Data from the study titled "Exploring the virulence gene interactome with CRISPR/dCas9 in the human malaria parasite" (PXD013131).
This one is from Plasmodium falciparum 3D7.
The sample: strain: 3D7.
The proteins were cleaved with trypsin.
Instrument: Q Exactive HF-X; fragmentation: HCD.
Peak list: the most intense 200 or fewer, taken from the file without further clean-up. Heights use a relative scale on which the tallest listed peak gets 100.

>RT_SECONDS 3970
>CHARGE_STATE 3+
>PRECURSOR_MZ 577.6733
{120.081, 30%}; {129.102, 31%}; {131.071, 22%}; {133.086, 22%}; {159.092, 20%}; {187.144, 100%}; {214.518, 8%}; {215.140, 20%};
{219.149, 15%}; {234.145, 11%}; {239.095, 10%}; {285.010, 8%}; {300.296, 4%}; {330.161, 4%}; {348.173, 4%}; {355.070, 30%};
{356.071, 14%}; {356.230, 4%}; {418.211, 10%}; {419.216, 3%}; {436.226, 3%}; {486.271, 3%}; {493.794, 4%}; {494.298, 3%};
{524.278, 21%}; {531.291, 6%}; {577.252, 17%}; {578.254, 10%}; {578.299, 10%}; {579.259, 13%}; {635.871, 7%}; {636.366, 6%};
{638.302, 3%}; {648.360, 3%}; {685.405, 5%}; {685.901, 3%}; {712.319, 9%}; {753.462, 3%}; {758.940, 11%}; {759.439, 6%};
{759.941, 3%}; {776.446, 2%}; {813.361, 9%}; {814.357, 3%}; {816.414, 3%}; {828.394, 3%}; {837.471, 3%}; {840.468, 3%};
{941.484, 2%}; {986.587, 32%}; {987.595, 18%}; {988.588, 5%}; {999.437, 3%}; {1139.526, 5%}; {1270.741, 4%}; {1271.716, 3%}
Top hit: TIFVGNIPIKDVSISK, probability 0.90
Mods: none
Precursor mass error: +0.1 ppm
Intensity explained: 50%
Bonds covered: 7 of 15
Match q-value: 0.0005
Protein: RNA-binding protein 34, putative (PF3D7_1020000, Q8IJK1)
Protein's organism: Plasmodium falciparum
Residues the ladder does not order: T1-I2, G5-I7, P8-I9, D11-I14, S15-K16
Fragment assignments:
mz,ion
234.145,y2
648.360,y6
776.446,y7
986.587,y9
493.794,y9(2+)
1270.741,y12
635.871,y12(2+)
685.405,y13(2+)
758.940,y14(2+)
215.140,b2
129.102,y1-H2O
187.144,a2
418.211,int FVGN
120.081,imm. F
419.216,int FVGN M+1
494.298,y9(2+) M+1
685.901,y13(2+) M+1
759.439,y14(2+) M+1
759.941,y14(2+) M+2
987.595,y9 M+1